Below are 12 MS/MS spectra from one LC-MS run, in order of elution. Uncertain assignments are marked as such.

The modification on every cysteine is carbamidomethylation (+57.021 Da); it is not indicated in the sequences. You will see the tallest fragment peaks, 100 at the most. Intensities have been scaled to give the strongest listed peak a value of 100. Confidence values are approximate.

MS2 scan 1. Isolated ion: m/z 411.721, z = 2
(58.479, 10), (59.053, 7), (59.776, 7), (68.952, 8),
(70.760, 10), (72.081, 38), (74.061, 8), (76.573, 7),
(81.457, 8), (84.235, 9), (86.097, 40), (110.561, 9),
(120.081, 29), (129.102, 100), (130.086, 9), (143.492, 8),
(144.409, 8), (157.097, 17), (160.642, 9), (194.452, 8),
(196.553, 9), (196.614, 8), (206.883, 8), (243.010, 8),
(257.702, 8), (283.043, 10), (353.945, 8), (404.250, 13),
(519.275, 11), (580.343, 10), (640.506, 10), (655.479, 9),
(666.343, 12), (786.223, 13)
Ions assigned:
404.250 → y4
519.275 → y5 +D
666.343 → y6 +F
157.097 → b2 +GV
130.086 → y1-NH3
129.102 → a2
72.081 → immonium V
86.097 → immonium L/I
120.081 → immonium F
Candidate: GVFDSGLK
Confidence: 90%

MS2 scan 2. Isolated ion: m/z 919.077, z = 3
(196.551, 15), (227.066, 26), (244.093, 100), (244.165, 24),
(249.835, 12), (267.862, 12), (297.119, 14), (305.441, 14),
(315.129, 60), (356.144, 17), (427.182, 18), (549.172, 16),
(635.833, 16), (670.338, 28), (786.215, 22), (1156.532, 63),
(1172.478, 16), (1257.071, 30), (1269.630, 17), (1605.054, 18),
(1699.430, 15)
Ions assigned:
244.165 → y2 +PK
670.338 → y6
1156.532 → y10
244.093 → b2 +DQ
315.129 → b3 +A
227.066 → b2-NH3
297.119 → b3-H2O
356.144 → int(PEE)
427.182 → int(PAEE)
Candidate: DQASPEETSTTAHMLPCTQPAEEPK
Confidence: 90%

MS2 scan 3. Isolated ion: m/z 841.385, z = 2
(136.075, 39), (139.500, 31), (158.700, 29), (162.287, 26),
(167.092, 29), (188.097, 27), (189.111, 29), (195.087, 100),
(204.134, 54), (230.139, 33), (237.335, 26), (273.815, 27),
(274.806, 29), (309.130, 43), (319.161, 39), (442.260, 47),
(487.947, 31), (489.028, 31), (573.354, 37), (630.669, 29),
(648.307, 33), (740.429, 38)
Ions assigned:
204.134 → y2 +GK
319.161 → y3 +D
195.087 → b2 +GH
309.130 → b3 +N
167.092 → a2
136.075 → immonium Y
Candidate: GHNQVDTAFMYVDGK
Confidence: 90%

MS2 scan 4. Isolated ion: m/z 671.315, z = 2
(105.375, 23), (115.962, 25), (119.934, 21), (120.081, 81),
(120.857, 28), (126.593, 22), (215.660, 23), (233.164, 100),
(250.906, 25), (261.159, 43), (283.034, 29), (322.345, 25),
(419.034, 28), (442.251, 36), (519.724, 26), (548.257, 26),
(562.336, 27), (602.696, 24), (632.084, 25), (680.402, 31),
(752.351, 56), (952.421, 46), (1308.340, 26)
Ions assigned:
548.257 → y4
752.351 → y6 +GF
952.421 → y8 +EA
261.159 → b2 +FL
233.164 → a2
120.081 → immonium F
Candidate: FLEEAGFCNVR
Confidence: 90%

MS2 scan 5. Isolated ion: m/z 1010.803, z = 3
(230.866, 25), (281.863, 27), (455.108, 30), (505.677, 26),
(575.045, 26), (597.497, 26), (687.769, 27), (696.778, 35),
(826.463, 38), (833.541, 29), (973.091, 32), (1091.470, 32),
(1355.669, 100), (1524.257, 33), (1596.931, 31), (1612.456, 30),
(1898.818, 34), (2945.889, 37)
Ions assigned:
826.463 → y8
1355.669 → y13
696.778 → b12 2+
687.769 → b12-H2O 2+
Candidate: ECHDHEDTPVTAAVLPDTESPAATEPLK
Confidence: 60%

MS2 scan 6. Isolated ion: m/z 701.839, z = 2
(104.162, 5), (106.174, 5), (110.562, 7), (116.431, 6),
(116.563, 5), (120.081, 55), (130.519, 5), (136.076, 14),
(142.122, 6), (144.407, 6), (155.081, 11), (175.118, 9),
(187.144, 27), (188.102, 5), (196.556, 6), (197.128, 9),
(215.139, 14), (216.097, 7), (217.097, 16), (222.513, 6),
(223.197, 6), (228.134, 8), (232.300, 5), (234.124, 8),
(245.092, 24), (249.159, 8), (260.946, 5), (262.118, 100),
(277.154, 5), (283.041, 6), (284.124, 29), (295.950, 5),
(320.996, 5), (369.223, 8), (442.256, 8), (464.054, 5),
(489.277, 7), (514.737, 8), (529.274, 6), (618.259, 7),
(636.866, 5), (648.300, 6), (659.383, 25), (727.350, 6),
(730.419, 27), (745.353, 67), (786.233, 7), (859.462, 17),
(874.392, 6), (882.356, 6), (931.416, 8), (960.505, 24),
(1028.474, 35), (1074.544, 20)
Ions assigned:
648.300 → y6
745.353 → y7 +P
874.392 → y8 +E
931.416 → y9 +G
1028.474 → y10 +P
514.737 → y10 2+
262.118 → b2 +FN
529.274 → b5 +LPG
245.092 → b2-NH3
234.124 → a2
155.081 → int(PG)
228.134 → int(NL)
284.124 → int(PGE)
120.081 → immonium F
Candidate: FNLPGEPPESMGK
Confidence: 99%

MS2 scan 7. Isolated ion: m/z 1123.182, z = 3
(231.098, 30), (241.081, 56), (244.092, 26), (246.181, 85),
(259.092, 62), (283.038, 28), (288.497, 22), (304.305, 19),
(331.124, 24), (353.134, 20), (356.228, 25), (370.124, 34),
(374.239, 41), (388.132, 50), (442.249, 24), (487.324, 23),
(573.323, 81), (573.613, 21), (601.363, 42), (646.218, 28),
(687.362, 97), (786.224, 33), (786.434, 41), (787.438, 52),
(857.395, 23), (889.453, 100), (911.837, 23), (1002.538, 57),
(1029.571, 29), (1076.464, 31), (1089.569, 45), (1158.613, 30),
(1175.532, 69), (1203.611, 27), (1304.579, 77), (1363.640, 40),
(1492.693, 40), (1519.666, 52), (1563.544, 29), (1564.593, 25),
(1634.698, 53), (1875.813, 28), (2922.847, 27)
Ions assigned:
246.181 → y2 +VK
374.239 → y3 +Q
487.324 → y4 +L
601.363 → y5 +N
889.453 → y7 +CQ
1002.538 → y8 +L
1089.569 → y9 +S
1203.611 → y10 +N
1363.640 → y11 +C
1492.693 → y12 +E
1076.464 → b9
1175.532 → b10 +V
1304.579 → b11 +E
1519.666 → b13 +SQ
1634.698 → b14 +D
356.228 → y3-H2O
231.098 → int(EE-CO)
241.081 → int(EE-H2O)
244.092 → int(NE)
259.092 → int(EE)
331.124 → int(SQD)
Candidate: VTNEEMRDTVESQDLQECNSLCQNLQVK
Confidence: 99%

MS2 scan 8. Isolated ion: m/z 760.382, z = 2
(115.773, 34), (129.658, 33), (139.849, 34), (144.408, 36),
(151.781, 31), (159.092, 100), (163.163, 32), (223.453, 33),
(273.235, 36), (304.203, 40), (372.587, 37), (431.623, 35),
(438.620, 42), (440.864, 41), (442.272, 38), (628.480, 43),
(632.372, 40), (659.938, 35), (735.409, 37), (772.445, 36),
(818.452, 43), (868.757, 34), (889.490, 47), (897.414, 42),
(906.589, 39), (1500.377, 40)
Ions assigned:
632.372 → y5
818.452 → y6 +W
889.490 → y7 +A
159.092 → immonium W
Candidate: LDWDTAWDLTKR
Confidence: 90%

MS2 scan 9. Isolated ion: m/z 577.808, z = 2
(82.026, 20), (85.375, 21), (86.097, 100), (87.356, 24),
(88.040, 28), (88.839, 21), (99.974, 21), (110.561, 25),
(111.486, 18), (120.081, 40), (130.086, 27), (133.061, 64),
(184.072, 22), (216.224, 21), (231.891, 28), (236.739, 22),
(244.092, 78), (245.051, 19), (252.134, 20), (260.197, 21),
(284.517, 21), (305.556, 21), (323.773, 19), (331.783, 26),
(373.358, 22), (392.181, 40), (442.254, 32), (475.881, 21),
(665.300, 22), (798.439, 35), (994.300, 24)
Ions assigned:
260.197 → y2 +LK
798.439 → y6
244.092 → b2 +DQ
130.086 → y1-NH3
88.040 → a1
392.181 → int(IYD)
86.097 → immonium L/I
120.081 → immonium F
Candidate: DQIYDIFLK
Confidence: 90%

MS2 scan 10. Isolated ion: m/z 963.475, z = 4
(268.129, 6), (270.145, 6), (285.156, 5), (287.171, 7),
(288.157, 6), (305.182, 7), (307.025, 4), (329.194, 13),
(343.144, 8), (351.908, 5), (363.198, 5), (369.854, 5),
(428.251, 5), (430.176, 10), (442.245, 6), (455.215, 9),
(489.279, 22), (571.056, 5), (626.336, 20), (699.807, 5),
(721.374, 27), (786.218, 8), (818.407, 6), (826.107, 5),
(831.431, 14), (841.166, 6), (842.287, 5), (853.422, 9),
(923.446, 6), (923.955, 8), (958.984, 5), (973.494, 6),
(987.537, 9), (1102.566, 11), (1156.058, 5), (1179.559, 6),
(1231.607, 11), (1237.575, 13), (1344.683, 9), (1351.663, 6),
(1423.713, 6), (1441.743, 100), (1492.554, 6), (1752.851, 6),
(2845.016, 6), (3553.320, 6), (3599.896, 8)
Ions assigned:
489.279 → y5
626.336 → y6 +H
987.537 → y9 +FTI
1102.566 → y10 +D
1231.607 → y11 +E
1344.683 → y12 +L
1441.743 → y13 +P
721.374 → y13 2+
288.157 → b3 +SLS
1156.058 → b23 2+
270.145 → b3-H2O
430.176 → b4-H2O
958.984 → p-H2O 4+
285.156 → int(IGN)
455.215 → int(PLED)
Candidate: SLSCPSTGISEEELGHIGNIAASVPLEDFTIHGGLSR
Confidence: 90%

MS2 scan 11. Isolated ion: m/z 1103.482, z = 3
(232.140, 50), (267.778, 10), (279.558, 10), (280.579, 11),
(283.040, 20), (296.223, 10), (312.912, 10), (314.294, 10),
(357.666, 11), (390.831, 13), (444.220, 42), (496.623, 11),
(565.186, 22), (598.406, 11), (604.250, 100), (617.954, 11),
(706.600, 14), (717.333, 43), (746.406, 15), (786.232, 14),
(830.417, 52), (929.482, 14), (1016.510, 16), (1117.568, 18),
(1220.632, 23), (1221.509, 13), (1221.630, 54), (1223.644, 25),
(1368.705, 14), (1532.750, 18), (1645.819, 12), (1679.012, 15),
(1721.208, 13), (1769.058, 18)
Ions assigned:
232.140 → y2 +GR
444.220 → y4 +PD
604.250 → y5 +C
717.333 → y6 +I
830.417 → y7 +L
929.482 → y8 +V
1016.510 → y9 +S
1117.568 → y10 +T
565.186 → b5
Candidate: NYDGDVQSDSVAQGYGSLGM(ox)MTSVLICPDGR
Confidence: 45%
Could also be: NYDGDVQSDSVAQGYGSLGMM(ox)TSVLICPDGR (40%)
The doubt is over which residue is modified.

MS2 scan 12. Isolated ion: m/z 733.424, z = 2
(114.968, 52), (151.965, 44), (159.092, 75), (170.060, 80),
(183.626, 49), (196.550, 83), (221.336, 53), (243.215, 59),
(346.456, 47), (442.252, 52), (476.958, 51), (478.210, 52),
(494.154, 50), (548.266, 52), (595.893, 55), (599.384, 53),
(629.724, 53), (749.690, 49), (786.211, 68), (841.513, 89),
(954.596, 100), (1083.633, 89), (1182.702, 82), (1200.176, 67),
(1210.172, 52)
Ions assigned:
599.384 → y5
841.513 → y7 +LE
954.596 → y8 +L
1083.633 → y9 +E
1182.702 → y10 +V
159.092 → immonium W
Candidate: WPVELLETLLPR
Confidence: 90%

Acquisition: The biological source of the sample is Sparus aurata. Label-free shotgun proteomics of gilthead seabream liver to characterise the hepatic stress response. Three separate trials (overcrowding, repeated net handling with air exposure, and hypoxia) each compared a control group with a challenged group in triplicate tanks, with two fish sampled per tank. Sample conditions: material: liver; trial: net handling; time: 45 days. Peptides were generated by digestion with trypsin. The instrument used was Q Exactive.